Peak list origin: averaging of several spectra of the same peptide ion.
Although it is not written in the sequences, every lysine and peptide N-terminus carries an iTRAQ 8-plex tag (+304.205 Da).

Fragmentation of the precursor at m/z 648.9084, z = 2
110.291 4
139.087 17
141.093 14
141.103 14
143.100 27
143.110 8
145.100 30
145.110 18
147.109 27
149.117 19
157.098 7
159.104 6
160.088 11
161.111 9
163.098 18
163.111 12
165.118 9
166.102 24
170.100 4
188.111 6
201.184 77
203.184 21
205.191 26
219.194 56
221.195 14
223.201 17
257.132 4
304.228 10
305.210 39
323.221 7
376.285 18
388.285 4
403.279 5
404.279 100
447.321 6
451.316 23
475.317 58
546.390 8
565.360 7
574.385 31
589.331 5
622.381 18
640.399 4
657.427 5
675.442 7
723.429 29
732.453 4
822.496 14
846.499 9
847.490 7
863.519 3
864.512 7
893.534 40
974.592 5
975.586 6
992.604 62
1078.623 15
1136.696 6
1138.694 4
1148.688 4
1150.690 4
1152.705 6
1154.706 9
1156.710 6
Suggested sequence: VAVTGNK
Assignment confidence: 0.99
Molecular formula: C43[13C]14H101N15[15N]2O16
Theoretical neutral mass: 1295.8023 Da
Share of listed intensity explained: 38%
Backbone bonds with an ion: 6 of 6
Organism: Escherichia coli
Order not fixed by the main ion series: none
Peak identities:
ion	m/z
whole tag	305.210
a1	376.285
b1	404.279
a2	447.321
y1	451.316
b2	475.317
a3	546.390
y2	565.360
b3	574.385
y3	622.381
p-NH3++	640.399
b4-H2O	657.427
y4	723.429
b5	732.453
y5	822.496
b6	846.499
b6 13C	847.490
y6	893.534

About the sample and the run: Source species: Escherichia coli. MS/MS fragmentation: HCD.